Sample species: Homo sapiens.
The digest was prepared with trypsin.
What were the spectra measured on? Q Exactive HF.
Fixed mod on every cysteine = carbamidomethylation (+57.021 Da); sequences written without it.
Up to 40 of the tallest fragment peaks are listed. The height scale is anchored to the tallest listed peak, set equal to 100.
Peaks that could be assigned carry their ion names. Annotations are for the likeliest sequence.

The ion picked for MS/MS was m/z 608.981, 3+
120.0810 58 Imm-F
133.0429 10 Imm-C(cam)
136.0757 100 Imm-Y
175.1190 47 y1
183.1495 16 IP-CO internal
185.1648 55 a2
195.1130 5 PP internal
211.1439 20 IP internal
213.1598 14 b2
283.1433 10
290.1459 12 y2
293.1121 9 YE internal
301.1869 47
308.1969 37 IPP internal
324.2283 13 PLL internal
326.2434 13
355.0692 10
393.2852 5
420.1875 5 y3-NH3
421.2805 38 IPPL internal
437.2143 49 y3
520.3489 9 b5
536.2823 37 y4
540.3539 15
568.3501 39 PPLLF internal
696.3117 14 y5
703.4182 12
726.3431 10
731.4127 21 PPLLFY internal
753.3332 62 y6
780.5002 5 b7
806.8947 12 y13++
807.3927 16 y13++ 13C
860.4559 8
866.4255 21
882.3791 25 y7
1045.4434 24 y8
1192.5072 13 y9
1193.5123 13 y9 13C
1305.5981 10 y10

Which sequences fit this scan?
VIPPLLFYEGCVFDR
Certainty: 99%

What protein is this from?
Mucin-5AC (MUC5AC, P98088), residues 5161 to 5175.

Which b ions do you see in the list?
b2, b5 and b7.